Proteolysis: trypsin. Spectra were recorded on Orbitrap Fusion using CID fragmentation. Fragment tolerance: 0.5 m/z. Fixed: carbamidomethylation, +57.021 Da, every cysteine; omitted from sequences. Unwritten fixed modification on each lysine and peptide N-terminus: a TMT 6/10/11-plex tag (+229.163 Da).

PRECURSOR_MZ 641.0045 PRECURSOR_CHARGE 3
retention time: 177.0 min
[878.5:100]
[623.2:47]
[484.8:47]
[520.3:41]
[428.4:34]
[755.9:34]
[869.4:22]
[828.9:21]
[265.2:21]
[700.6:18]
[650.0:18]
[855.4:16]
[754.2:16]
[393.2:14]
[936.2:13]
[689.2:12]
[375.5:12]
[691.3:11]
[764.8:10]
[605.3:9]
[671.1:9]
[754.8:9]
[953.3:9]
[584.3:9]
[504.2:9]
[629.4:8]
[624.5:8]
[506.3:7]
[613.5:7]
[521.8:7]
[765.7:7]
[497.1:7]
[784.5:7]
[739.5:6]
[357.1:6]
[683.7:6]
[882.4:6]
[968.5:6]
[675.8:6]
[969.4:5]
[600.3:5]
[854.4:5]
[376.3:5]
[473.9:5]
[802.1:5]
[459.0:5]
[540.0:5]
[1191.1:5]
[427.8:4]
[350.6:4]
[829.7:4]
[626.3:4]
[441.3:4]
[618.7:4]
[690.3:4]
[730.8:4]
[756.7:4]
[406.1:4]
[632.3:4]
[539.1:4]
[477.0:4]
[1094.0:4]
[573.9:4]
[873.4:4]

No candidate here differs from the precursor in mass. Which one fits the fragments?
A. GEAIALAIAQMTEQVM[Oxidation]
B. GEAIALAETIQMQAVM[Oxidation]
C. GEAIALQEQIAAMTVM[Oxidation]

Choice A (GEAIALAIAQMTEQVM[Oxidation]). b and y ions matched: 12 for A, 5 for B and 5 for C.

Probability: 99%
Fragment annotation: 265.2 y2, 393.2 y3, 623.2 y5, 754.2 y6, 882.4 y7, 953.3 y8, 600.3 b4, 671.1 b5, 784.5 b6, 855.4 b7, 428.4 b7 2+, 968.5 b8, 484.8 b8 2+, 520.3 b9 2+, 584.3 b10 2+, 650.0 b11 2+, 700.6 b12 2+, 764.8 b13 2+, 828.9 b14 2+, 878.5 b15 2+, 504.2 y4-H2O, 605.3 y5-H2O, 691.3 b12-H2O 2+, 755.9 b13-H2O 2+, 869.4 b15-H2O 2+